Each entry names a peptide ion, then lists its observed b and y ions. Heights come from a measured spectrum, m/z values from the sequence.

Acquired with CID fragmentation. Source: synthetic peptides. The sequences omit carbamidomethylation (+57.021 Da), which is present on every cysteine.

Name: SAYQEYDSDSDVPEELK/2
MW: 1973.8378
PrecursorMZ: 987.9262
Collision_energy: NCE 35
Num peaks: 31
322.140 1 b3
389.239 2 y3
450.198 1 b4
516.248 1 y9++
518.282 1 y4
579.241 4 b5
615.335 100 y5
714.403 8 y6
742.304 3 b6
763.331 1 y13++
827.360 4 y14++
829.430 4 y7
857.331 5 b7
908.892 9 y15++
916.462 6 y8
944.363 3 b8
944.410 3 y16++
1031.489 5 y9
1059.390 4 b9
1118.521 7 y10
1146.422 2 b10
1233.548 11 y11
1261.449 7 b11
1360.518 65 b12
1396.611 10 y12
1457.570 1 b13
1525.654 5 y13
1586.613 2 b14
1653.713 1 y14
1715.656 2 b15
1828.740 3 b16

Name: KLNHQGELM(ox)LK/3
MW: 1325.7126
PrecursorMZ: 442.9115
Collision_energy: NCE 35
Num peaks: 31
147.113 4 y1
178.618 1 b3++
204.120 1 y3++
242.186 2 b2
247.148 12 b4++
260.197 7 y2
260.662 7 y4++
311.177 26 b5++
339.688 6 b6++
356.229 1 b3
404.209 13 b7++
407.232 12 y3
417.723 25 y7++
460.751 4 b8++
486.253 17 y8++
493.288 42 b4
520.316 17 y4
534.269 7 b9++
543.274 22 y9++
590.811 8 b10++
599.816 100 y10++
621.347 1 b5
649.359 8 y5
678.368 1 b6
706.380 44 y6
807.411 1 b7
834.439 4 y7
920.495 1 b8
971.498 1 y8
1067.530 1 b9
1085.541 1 y9

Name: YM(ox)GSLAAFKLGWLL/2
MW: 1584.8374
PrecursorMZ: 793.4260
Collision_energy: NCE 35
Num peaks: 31
245.186 5 y2
311.106 4 b2
368.127 3 b3
431.265 2 y3
455.159 4 b4
474.289 2 y8++
488.287 2 y4
493.244 1 b9++
566.350 4 y10++
568.244 5 b5
578.297 3 b11++
601.371 12 y5
638.377 3 y12++
639.281 8 b6
710.318 14 b7
711.894 2 y13++
727.879 100 b13++
729.466 69 y6
857.386 13 b8
876.534 24 y7
947.571 30 y8
985.481 7 b9
1018.608 22 y9
1098.565 8 b10
1131.693 7 y10
1155.587 6 b11
1218.724 2 y11
1275.746 12 y12
1341.666 10 b12
1422.781 1 y13
1454.750 1 b13